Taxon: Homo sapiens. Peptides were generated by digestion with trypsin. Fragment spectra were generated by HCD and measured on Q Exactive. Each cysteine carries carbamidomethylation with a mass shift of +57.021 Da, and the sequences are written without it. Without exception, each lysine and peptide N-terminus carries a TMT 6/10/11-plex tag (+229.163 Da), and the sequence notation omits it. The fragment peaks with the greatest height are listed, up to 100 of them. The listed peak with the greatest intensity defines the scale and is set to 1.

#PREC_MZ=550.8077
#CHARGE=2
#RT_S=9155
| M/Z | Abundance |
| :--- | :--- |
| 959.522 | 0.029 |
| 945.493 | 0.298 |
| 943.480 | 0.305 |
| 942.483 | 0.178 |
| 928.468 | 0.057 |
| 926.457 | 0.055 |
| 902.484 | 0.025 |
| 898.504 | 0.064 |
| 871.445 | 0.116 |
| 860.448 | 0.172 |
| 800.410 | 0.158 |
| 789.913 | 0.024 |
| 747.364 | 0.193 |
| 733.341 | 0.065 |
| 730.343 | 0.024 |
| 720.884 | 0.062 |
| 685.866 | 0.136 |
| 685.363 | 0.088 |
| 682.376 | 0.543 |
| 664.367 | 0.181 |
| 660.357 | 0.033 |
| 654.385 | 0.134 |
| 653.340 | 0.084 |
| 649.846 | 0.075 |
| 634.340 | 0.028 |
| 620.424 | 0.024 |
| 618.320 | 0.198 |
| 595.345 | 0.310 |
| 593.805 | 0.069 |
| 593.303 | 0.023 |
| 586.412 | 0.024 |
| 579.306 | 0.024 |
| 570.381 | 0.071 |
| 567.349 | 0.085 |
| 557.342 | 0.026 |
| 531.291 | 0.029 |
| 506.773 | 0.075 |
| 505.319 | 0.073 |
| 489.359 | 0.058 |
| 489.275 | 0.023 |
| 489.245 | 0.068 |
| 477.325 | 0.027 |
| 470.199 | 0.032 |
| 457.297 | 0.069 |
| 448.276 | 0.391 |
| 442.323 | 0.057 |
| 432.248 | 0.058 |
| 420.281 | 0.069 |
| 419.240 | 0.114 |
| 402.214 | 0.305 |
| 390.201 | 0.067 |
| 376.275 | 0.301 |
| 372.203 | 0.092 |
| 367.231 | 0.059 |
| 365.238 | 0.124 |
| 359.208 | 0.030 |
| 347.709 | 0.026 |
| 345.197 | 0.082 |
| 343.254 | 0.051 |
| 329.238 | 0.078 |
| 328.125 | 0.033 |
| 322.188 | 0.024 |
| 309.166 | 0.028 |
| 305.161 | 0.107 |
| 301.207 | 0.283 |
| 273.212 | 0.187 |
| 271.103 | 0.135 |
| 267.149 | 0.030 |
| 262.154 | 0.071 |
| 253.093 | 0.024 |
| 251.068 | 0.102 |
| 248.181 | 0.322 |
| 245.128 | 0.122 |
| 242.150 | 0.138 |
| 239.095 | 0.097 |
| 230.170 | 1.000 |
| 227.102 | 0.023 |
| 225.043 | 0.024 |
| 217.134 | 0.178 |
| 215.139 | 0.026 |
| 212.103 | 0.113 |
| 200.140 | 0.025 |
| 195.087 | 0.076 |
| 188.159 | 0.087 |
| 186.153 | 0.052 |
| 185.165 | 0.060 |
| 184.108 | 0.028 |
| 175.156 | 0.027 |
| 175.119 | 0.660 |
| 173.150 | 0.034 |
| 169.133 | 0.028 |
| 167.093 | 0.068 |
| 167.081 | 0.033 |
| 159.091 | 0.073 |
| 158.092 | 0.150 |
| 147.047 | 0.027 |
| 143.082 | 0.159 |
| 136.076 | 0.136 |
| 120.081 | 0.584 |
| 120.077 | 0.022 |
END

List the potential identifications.
AFFSPFR (0.99)

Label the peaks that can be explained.
F immonium (120.081), y1-NH3 (158.092), y1 (175.119), whole tag (230.170), y4-NH3++ (245.128), a1 (273.212), b1 (301.207), y2-NH3 (305.161), y2 (322.188), y3-NH3 (402.214), y3 (419.240), a2 (420.281), b2 (448.276), y4-NH3 (489.245), a3 (567.349), b3 (595.345), y5 (653.340), a4 (654.385), b4-H2O (664.367), b4 (682.376), y6 (800.410)

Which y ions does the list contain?
y1, y2, y3, y5 and y6.

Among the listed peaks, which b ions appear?
b1, b2, b3 and b4.

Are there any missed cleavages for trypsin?
None were missed.